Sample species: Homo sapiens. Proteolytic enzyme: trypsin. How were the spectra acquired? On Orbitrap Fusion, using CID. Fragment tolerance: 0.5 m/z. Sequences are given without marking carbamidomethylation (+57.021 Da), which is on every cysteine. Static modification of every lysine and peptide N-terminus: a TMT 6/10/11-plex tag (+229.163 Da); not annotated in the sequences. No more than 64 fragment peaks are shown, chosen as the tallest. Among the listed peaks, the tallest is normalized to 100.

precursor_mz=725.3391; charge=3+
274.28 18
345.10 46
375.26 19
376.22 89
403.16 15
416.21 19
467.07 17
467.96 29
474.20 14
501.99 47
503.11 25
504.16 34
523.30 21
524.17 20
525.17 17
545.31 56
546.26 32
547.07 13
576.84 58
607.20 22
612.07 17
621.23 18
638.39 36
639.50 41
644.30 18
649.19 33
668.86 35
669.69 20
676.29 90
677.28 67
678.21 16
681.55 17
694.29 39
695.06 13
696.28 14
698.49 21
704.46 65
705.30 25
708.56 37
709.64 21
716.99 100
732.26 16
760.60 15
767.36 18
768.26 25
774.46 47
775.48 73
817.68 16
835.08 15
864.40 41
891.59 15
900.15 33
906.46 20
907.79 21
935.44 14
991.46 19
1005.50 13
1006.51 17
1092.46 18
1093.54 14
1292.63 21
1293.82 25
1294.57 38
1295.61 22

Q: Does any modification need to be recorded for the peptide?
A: Yes - oxidation on M14.

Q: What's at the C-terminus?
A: Lysine, i.e. K.

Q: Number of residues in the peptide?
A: 15 residues.

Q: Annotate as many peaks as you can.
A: 376.22 (y1 +K), 523.30 (y2 +M(+15.99)), 638.39 (y3 +D), 767.36 (y4 +E), 1005.50 (b7), 1092.46 (b8 +S), 668.86 (b10 2+ +DE), 704.46 (b11 2+ +A), 900.15 (b14 2+ +EDM(+15.99)), 906.46 (a6), 621.23 (y3-NH3 or y9 2+), 1093.54 (b8 13C)

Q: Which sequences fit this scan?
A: SQMTQEASDEAEDM(+15.99)K
Probability: 99%